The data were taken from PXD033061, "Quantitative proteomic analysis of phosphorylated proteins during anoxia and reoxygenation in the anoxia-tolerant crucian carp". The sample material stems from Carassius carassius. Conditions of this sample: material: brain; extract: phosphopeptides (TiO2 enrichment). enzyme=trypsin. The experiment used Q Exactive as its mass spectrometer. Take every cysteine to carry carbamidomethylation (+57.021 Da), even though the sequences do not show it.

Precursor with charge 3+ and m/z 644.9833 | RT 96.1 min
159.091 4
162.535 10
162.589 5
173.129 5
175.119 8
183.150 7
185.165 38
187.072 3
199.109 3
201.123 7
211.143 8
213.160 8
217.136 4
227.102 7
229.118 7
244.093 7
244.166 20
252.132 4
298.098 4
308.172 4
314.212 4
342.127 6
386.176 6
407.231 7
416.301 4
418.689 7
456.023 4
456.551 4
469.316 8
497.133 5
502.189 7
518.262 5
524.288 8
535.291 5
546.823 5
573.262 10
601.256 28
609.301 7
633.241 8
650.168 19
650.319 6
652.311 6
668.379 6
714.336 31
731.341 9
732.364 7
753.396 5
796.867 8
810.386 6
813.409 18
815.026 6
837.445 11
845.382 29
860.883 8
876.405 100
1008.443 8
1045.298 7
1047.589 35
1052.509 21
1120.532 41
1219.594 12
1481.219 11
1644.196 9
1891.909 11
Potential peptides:
1) VLGFCHVLMPEDQYPK: almost certain
Elemental formula: C88H133N21O24S2
Monoisotopic mass: 1931.9274 Da
Precursor error: +0.4 ppm
Backbone bonds with an ion: 8 of 15
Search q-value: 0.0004
Observed mass: 1931.928 Da
Identified fragments: {"244.166": "y2", "407.231": "y3", "535.291": "y4", "650.319": "y5", "876.405": "y7", "1120.532": "y9", "1219.594": "y10", "860.883": "y14^2", "213.160": "b2", "714.336": "b6", "813.409": "b7", "845.382": "b14^2", "518.262": "y4-NH3", "185.165": "a2", "199.109": "internal-PE-CO", "227.102": "internal-PE", "244.093": "internal-DQ", "298.098": "internal-CH", "342.127": "internal-PED", "502.189": "internal-GFCH"}